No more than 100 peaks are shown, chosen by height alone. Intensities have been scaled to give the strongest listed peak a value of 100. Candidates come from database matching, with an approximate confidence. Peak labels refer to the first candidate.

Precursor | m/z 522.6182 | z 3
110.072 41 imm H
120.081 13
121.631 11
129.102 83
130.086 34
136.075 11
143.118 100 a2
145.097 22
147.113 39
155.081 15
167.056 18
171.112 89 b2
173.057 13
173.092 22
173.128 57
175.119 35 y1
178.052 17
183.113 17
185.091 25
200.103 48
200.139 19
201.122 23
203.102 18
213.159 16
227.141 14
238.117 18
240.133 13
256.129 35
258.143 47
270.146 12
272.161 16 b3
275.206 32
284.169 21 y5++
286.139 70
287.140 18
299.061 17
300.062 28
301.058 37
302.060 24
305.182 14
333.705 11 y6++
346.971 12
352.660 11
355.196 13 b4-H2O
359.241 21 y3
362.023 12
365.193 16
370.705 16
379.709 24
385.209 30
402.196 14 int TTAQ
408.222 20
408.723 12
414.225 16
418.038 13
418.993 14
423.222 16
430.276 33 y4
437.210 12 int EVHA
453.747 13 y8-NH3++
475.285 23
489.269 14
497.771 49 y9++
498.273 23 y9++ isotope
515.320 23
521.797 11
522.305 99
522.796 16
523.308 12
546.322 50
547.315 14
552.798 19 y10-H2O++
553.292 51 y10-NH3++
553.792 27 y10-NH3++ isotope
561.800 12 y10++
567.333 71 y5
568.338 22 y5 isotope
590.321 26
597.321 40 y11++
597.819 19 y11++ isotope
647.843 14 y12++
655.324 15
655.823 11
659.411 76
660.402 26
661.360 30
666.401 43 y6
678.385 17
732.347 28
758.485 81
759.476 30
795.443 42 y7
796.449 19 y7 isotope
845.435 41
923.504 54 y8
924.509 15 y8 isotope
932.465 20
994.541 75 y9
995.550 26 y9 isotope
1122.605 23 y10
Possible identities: {"VATTAQAQEVHAAIR": 0.99}
Chemical formula: C66H112N22O22 | Precursor mass error: +0.4 ppm | Species: Aspergillus brasiliensis | Order not shown by the fragments: V1-A2, A13-I14

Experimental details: Sample origin: Aspergillus brasiliensis CBS 101740. The sample: strain: CBS 101740; material: conidia; treatment: pulsed light; dose: 1.24 J/cm2. Protease used: trypsin. MS used: Q Exactive HF.